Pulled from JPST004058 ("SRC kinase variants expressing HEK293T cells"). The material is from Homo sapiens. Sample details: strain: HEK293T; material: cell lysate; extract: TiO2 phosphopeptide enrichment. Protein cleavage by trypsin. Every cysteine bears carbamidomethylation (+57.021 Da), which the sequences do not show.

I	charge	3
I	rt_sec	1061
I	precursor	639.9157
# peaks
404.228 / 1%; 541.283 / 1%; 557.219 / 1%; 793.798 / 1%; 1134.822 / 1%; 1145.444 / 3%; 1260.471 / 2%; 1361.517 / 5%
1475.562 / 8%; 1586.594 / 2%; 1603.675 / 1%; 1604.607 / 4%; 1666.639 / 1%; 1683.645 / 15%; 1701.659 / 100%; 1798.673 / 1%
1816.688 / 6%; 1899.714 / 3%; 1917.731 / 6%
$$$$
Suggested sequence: TDPENTDY[+79.9663]TMEHGATR
ID confidence: strong
Not ruled out: none close
PTMs: phosphorylation on Y8
Molecular formula: C74H113N22O34PS
Mass error: +0.3 ppm
Explained intensity: 96%
Cleavages seen: 9 of 15
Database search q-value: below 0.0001
Protein match: Splicing factor YJU2 (YJU2, Q9BW85)
Location: 91-106
Peak labels:
404.228,y4+
541.283,y5+
1145.444,y9+
1260.471,y10+
1361.517,y11+
1475.562,y12+
1604.607,y13+
1701.659,y14+
1816.688,y15+
557.219,b5+
1586.594,y13-H2O+
793.798,y13-H2O++
1683.645,y14-H2O+
1798.673,y15-H2O+
1917.731,precursor+